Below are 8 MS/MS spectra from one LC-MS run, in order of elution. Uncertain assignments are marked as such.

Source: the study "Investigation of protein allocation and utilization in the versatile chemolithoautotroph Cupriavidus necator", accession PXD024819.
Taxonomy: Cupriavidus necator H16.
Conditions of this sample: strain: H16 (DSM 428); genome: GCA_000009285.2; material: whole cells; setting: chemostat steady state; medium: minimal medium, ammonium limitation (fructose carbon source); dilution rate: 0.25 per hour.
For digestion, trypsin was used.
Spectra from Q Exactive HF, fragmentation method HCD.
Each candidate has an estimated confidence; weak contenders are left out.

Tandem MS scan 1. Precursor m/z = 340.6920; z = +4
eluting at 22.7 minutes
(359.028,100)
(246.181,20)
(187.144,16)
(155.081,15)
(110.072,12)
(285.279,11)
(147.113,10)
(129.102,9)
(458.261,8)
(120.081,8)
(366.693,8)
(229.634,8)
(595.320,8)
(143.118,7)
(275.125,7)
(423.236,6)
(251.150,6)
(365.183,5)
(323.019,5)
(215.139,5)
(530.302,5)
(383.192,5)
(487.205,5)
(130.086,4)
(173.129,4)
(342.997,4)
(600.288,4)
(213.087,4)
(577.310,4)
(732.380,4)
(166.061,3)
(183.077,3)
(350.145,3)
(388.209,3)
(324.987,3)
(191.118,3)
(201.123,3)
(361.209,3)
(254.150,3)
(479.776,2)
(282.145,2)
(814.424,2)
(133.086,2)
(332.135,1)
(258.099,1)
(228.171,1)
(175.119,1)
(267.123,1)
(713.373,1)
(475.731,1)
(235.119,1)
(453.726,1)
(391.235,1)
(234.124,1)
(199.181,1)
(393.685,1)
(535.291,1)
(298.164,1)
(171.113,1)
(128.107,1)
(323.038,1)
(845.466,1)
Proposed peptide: EAVTIIHHPDVK selected as M+1
Match confidence: confident, 99%
Assigned peaks:
110.072 → immonium H
129.102 → y1-H2O
130.086 → y1-NH3
147.113 → y1
183.077 → b2-H2O
228.171 → y2-H2O
229.634 → y4^2
246.181 → y2
282.145 → b3-H2O
298.164 → y5^2
350.145 → int. HPD
361.209 → y3
366.693 → y6^2
383.192 → b4-H2O
388.209 → int. IHH
423.236 → y7^2
458.261 → y4
479.776 → y8^2
487.205 → int. HHPD
530.302 → y9^2
577.310 → y5-H2O
595.320 → y5
732.380 → y6
845.466 → y7

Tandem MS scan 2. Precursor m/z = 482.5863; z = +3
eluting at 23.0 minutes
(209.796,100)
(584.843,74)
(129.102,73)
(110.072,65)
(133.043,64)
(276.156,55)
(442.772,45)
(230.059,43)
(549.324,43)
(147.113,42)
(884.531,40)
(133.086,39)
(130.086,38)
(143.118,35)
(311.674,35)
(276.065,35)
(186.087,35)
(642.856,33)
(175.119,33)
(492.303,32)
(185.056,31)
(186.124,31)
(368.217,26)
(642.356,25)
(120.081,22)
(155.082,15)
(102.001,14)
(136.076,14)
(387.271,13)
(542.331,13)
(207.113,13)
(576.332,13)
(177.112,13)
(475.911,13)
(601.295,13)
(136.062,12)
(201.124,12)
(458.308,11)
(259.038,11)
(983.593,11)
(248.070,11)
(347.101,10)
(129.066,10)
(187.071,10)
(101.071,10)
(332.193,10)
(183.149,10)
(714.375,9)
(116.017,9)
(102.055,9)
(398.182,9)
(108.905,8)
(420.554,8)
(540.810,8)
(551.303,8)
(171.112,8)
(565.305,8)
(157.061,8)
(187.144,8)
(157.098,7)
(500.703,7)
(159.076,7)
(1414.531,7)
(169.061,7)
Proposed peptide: C[Carbamidomethyl]DANVSVRPLGQK selected as M+2
Match confidence: confident, 99%
Assigned peaks:
101.071 → immonium Q
129.102 → y1-H2O
130.086 → y1-NH3
133.043 → a1
147.113 → y1
248.070 → a2
276.065 → b2
332.193 → y3
347.101 → b3
442.772 → y8^2
475.911 → p-H2O^3
492.303 → y9^2
540.810 → y10-NH3^2
542.331 → y5
549.324 → y10^2
576.332 → y11-NH3^2
584.843 → y11^2
642.356 → y12^2
642.856 → y12^2 M+1
884.531 → y8
983.593 → y9

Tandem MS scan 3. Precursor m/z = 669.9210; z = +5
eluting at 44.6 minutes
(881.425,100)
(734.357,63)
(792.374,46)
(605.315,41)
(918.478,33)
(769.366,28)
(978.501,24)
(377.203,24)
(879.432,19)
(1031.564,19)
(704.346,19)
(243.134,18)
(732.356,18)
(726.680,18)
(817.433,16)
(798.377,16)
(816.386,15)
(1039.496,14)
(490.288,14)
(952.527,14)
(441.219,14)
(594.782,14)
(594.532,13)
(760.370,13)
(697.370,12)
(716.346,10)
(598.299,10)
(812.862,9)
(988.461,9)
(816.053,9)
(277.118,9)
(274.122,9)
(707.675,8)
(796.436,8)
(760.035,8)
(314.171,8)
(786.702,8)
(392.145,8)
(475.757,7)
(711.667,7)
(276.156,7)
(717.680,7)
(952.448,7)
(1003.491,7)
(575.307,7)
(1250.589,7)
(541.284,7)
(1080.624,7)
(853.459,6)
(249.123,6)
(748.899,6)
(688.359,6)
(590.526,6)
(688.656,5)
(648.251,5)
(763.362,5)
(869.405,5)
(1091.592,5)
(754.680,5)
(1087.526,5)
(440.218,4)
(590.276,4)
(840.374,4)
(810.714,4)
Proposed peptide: LEAFHVVGVKPGFN[Deamidated]NHEENGQSAFEDITEK selected as M+2
Match confidence: likely, 70%
Not ruled out: LEAFHVVGVKPGFNN[Deamidated]HEENGQSAFEDITEK selected as M+2 (unlikely, 10%); LEAFHVVGVKPGFNNHEEN[Deamidated]GQSAFEDITEK selected as M+2 (unlikely, 10%)
Assigned peaks, assuming the first:
243.134 → b2
249.123 → int. FE-CO
276.156 → y2
277.118 → int. FE
314.171 → b3
377.203 → y3
392.145 → int. FED
441.219 → y7^2
490.288 → y4
598.299 → b5
605.315 → y5
697.370 → b6
716.346 → y6-H2O
734.357 → y6
748.899 → b14^2
796.436 → b7
853.459 → b8
881.425 → y7
952.527 → b9
1003.491 → b18^2
1039.496 → y9
1080.624 → b10

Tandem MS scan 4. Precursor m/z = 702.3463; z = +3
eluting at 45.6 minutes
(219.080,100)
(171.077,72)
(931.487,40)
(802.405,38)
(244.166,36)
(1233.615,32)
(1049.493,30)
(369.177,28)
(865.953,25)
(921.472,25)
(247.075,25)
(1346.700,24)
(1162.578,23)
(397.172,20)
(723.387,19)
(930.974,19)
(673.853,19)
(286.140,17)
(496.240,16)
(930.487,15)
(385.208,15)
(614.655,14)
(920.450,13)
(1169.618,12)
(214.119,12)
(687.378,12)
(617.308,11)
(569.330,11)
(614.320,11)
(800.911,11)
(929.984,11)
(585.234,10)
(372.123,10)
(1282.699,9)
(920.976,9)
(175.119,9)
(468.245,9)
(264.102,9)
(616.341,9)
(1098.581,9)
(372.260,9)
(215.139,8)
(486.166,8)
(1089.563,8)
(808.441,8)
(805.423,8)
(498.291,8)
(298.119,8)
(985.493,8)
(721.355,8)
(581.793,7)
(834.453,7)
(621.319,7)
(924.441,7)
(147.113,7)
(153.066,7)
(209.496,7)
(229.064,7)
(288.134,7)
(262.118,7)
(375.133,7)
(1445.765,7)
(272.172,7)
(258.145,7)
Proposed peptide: DMQN[Deamidated]GIVLAIEDM[Oxidation]NATKPK
Match confidence: probable, 90%
Mass error: -0.5 ppm
Assigned peaks:
147.113 → y1
219.080 → a2
229.064 → b2-H2O
244.166 → y2
247.075 → b2
286.140 → int. N[Deamidated]GI
372.260 → y3
375.133 → b3
385.208 → int. N[Deamidated]GIV
581.793 → y10^2
617.308 → y11^2
673.853 → y12^2
723.387 → y13^2
805.423 → y7
808.441 → y15^2
865.953 → y16^2
920.450 → y8
920.976 → y17-H2O^2
921.472 → y17-NH3^2
929.984 → y17^2
930.487 → y17^2 M+1
985.493 → y9-CH4SO
1049.493 → y9
1098.581 → y10-CH4SO
1162.578 → y10
1169.618 → y11-CH4SO
1233.615 → y11
1282.699 → y12-CH4SO
1346.700 → y12
1445.765 → y13

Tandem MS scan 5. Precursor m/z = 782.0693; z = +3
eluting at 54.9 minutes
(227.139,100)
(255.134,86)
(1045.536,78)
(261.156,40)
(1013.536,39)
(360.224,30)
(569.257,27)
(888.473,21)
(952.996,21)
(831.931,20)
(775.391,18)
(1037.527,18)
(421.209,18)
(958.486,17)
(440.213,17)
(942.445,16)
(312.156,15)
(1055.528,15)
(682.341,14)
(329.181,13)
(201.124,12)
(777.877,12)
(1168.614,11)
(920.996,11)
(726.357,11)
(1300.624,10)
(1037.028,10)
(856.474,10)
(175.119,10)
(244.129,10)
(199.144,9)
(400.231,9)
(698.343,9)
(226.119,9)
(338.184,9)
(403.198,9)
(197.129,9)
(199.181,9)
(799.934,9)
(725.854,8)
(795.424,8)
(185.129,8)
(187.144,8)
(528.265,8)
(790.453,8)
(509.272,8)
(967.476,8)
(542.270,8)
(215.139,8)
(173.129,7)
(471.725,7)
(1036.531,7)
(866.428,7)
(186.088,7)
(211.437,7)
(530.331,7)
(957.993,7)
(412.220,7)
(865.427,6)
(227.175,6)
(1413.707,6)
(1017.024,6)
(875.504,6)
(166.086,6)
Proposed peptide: [Delta:H(2)C(2)]-VEGQELLVMREEDIM[Oxidation]AVVNK
Match confidence: probable, 85%
Mass error: +2.0 ppm
Assigned peaks:
186.088 → int. GQ
199.144 → int. VV
199.181 → int. LL-CO
227.139 → a2
227.175 → int. LL
244.129 → y2-NH3
255.134 → b2
261.156 → y2
312.156 → b3
360.224 → y3
412.220 → a4
440.213 → b4
530.331 → y5
569.257 → b5
682.341 → b6
725.854 → y12^2
726.357 → y12^2 M+1
775.391 → y13^2
777.877 → b13^2
790.453 → y7
795.424 → b7
799.934 → y14-CH4SO^2
831.931 → y14^2
856.474 → y15-CH4SO^2
888.473 → y15^2
920.996 → y16-CH4SO^2
952.996 → y16^2
1013.536 → y18-CH4SO^2
1017.024 → y17^2
1036.531 → y18-H2O^2
1037.028 → y18-NH3^2
1037.527 → y18-NH3^2 M+1
1045.536 → y18^2

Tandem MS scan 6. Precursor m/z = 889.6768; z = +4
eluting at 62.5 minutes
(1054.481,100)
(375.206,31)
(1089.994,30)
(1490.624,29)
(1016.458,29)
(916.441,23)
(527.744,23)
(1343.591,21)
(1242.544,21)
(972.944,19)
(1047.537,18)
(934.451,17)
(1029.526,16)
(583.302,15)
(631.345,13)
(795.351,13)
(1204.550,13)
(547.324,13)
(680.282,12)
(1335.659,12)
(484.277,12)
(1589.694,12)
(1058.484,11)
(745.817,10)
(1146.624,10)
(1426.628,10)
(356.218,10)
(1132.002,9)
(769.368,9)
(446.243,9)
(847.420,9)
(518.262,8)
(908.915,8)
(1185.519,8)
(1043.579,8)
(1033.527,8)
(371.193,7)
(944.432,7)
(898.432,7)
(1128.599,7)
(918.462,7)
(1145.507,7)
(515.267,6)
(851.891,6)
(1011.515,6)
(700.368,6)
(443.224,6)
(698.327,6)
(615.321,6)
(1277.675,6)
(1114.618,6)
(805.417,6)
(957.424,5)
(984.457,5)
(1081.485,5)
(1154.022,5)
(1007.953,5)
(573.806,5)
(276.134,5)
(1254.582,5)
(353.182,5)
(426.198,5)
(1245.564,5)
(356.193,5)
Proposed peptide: IELQFSESLVTQFSGANLVM[Oxidation]TGMPGMADHAPMK selected as M+2
Match confidence: confident, 99%
Assigned peaks:
276.134 → int. QF
353.182 → int. ELQ-H2O
356.193 → int. GANL
356.218 → b3
371.193 → int. ELQ
375.206 → y3
446.243 → y4
484.277 → b4
518.262 → int. ELQF
527.744 → y10^2
583.302 → y5
631.345 → b5
698.327 → y6
700.368 → b6-H2O
745.817 → y14^2
769.368 → y7
795.351 → y15^2
847.420 → b7
851.891 → y16^2
908.915 → y17^2
916.441 → b8-H2O
934.451 → b8
944.432 → y18^2
957.424 → y9
972.944 → y19^2
984.457 → y20-CH4SO^2
1007.953 → y20-NH3^2
1016.458 → y20^2
1029.526 → b9-H2O
1047.537 → b9
1054.481 → y10
1081.485 → y21-NH3^2
1089.994 → y21^2
1128.599 → b10-H2O
1145.507 → y22-NH3^2
1154.022 → y22^2
1185.519 → y11
1204.550 → y23^2
1242.544 → y12
1245.564 → y24-NH3^2
1343.591 → y13
1426.628 → y14-CH4SO
1490.624 → y14
1589.694 → y15

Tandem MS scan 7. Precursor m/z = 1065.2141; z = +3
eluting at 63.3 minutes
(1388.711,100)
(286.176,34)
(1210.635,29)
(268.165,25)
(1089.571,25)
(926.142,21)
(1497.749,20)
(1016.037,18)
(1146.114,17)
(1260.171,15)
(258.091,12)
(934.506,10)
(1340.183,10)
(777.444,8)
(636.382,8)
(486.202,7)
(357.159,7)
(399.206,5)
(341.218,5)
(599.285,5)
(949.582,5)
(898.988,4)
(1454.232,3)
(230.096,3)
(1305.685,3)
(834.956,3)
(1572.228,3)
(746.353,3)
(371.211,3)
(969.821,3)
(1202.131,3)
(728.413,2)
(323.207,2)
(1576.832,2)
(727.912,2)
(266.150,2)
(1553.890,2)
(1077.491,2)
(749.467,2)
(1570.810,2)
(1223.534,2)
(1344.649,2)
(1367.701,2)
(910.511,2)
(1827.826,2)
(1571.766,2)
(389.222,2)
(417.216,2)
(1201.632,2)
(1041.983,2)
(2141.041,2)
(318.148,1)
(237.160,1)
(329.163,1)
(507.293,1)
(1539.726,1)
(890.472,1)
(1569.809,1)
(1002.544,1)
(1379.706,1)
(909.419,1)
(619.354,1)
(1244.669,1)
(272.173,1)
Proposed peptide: VVSMPC[Carbamidomethyl]VELFYAQDVAYRDTVLPPGLPR selected as M+1
Match confidence: confident, 99%
Assigned peaks:
230.096 → int. PC[Carbamidomethyl]-CO
258.091 → int. PC[Carbamidomethyl]
268.165 → b3-H2O
272.173 → y2
286.176 → b3
318.148 → int. VSM
357.159 → int. PC[Carbamidomethyl]V
389.222 → a4
399.206 → b4-H2O
417.216 → b4
486.202 → int. PC[Carbamidomethyl]VE
599.285 → int. PC[Carbamidomethyl]VEL
619.354 → y6-NH3
636.382 → y6
727.912 → y13^2
728.413 → y13^2 M+1
746.353 → int. PC[Carbamidomethyl]VELF
749.467 → y7
777.444 → y14^2
834.956 → y15^2
890.472 → y16-NH3^2
898.988 → y16^2
934.506 → y17^2
949.582 → y9
969.821 → y25^3
1016.037 → y18^2
1089.571 → y19^2
1146.114 → y20^2
1201.632 → y21-H2O^2
1202.131 → y21-NH3^2
1210.635 → y21^2
1260.171 → y22^2
1340.183 → y23^2
1379.706 → y24-H2O^2
1388.711 → y24^2
1454.232 → y25^2
1497.749 → y26^2
1553.890 → y14

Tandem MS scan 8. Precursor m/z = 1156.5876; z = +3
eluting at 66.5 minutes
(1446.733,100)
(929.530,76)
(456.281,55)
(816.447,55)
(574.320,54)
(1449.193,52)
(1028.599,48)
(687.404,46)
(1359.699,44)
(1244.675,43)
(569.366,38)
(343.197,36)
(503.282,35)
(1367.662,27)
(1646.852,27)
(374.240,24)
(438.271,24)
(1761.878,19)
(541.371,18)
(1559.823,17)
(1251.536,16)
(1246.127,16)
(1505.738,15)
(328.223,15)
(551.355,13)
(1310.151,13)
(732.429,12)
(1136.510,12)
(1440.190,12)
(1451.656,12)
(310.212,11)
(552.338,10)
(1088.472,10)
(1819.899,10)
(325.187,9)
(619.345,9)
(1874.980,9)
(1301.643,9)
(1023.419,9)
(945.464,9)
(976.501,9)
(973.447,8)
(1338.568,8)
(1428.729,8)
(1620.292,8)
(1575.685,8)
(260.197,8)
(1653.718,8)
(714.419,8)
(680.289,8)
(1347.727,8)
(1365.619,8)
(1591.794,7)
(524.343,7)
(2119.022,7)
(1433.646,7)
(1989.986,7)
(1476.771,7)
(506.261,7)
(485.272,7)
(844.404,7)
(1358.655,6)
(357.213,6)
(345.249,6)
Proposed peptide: LLTQIYN[Deamidated]ESGKVEDLDSLSDSEVLELAENLK selected as M+2
Match confidence: probable, 90%
Assigned peaks:
260.197 → y2
310.212 → b3-H2O
325.187 → int. LTQ-H2O
328.223 → b3
343.197 → int. LTQ
357.213 → y3-NH3
374.240 → y3
438.271 → b4-H2O
456.281 → b4
485.272 → y4-H2O
503.282 → y4
506.261 → int. TQIY
541.371 → a5
551.355 → b5-H2O
552.338 → b5-NH3
569.366 → b5
574.320 → y5
687.404 → y6
714.419 → b6-H2O
732.429 → b6
816.447 → y7
929.530 → y8
976.501 → b8
1028.599 → y9
1244.675 → y11
1301.643 → y24-NH3^2
1310.151 → y24^2
1347.727 → b12
1358.655 → y25-H2O^2
1359.699 → y12
1367.662 → y25^2
1428.729 → y13-H2O
1440.190 → y26-H2O^2
1446.733 → y13
1449.193 → y26^2
1476.771 → b13
1505.738 → y27^2
1559.823 → y14
1591.794 → b14
1620.292 → y29^2
1646.852 → y15
1761.878 → y16
1819.899 → b16
1989.986 → y18
2119.022 → y19